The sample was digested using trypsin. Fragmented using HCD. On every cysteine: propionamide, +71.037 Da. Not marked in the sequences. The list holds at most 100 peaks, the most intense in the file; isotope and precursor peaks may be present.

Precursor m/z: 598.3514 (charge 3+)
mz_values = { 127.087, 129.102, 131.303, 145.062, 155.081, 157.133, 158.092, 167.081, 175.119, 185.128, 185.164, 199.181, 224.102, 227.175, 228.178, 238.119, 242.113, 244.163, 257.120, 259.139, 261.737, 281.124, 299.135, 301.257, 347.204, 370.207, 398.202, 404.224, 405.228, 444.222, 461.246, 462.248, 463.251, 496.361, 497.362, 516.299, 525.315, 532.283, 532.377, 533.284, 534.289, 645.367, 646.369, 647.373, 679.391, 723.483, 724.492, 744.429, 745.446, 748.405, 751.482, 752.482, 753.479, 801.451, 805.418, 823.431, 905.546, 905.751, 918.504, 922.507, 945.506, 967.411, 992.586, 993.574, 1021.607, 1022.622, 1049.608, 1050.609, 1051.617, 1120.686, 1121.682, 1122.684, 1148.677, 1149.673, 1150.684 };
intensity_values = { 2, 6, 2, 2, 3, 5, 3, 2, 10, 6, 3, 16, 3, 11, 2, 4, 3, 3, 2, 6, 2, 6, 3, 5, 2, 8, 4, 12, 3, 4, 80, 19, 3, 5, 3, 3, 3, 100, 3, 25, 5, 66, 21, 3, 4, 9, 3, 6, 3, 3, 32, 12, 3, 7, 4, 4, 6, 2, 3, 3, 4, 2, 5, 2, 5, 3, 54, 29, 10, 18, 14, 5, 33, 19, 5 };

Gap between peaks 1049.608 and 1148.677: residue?
Measured gap 99.069 versus residue mass 99.068: a match to valine (V).

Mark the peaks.
175.12 [y1 +R]; 347.20 [y3 +AT]; 404.22 [y4 +G]; 461.25 [y5 +G]; 532.28 [y6 +A]; 645.37 [y7 +I]; 744.43 [y8 +V]; 801.45 [y9 +G]; 945.51 [y11 +GS]; 227.18 [b2 +LI]; 496.36 [b4 +LR]; 751.48 [b7 +PSA]; 905.55 [b9 +PG]; 992.59 [b10 +S]; 1049.61 [b11 +G]; 525.32 [b11^2]; 1148.68 [b12 +V]; 158.09 [y1-NH3]; 259.14 [y2-NH3]; 444.22 [y5-NH3]; 516.30 [b11-H2O^2]; 199.18 [a2]; 723.48 [a7]; 1021.61 [a11]; 1120.69 [a12]; 127.09 [int. PG-CO]; 155.08 [int. PG]; 157.13 [int. IA-CO]; 185.13 [int. IA]; 224.10 [int. PGS-H2O]; 242.11 [int. PGS]; 299.14 [int. PGSG]; 398.20 [int. PGSGV]; 228.18 [b2 M+1]; 405.23 [y4 M+1]; 462.25 [y5 M+1]; 463.25 [y5 M+2]; 497.36 [b4 M+1]; 533.28 [y6 M+1]; 534.29 [y6 M+2]; 646.37 [y7 M+1]; 647.37 [y7 M+2]; 724.49 [a7 M+1]; 752.48 [b7 M+1]; 753.48 [b7 M+2]; 1050.61 [b11 M+1]; 1051.62 [b11 M+2]; 1121.68 [a12 M+1]; 1122.68 [a12 M+2]; 1149.67 [b12 M+1]; 1150.68 [b12 M+2]

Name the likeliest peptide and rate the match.
LILRPSAPGSGVIAGGATR - 99%

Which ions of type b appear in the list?
b2, b4, b7, b9, b10, b11 and b12.

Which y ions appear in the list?
y1, y3, y4, y5, y6, y7, y8, y9 and y11.

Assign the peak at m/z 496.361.
The signal at m/z 496.361 corresponds to b4, namely the first 4 residues (LILR), charge 1+.